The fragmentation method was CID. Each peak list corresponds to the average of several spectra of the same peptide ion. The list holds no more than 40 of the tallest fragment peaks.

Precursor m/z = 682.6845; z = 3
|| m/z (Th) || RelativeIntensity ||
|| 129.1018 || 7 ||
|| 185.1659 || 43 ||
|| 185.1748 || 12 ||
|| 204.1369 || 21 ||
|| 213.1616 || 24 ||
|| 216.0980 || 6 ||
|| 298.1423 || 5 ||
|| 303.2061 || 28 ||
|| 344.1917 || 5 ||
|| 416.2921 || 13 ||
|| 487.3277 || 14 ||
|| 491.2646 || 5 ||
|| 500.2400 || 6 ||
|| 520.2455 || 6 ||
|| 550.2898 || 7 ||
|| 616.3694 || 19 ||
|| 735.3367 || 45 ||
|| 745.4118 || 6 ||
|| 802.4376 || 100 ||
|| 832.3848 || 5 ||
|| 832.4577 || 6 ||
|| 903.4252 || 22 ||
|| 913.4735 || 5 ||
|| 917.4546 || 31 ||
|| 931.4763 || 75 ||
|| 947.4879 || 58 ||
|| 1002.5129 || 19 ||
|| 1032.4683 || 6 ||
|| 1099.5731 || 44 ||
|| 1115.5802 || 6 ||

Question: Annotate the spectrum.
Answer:
- 802.44: y8
- 931.48: y9
- 947.49: b8
- 1099.57: y11
- 185.17: a2
- 917.45: y17^2
- 303.21: y3
- 213.16: b2
- 204.14: y2
- 616.37: y6
- 1002.51: y10
- 487.33: y5
- 416.29: y4
- 550.29: y11^2
- 129.10: y1-H2O
- 216.10: int(SQ)
- 745.41: y7
- 832.46: b7
- 520.25: int(KFED)
- 1115.58: b10
- 491.26: int(SQKF)
- 298.14: int(PAE)
- 913.47: y9-H2O
- 344.19: int(SQK)

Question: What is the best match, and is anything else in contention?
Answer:
* LVSQKFEDPAEGEEALVGK [secure, 99%]

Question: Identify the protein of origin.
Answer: V-type proton ATPase catalytic subunit A (P49087), residues 523 to 541.

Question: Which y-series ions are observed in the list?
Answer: y2, y3, y4, y5, y6, y7, y8, y9, y10, y11 and y17.

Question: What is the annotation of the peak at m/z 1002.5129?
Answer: m/z 1002.5129: y10, the last 10 residues (AEGEEALVGK), charge 1+.

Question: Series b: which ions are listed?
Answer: b2, b7, b8 and b10.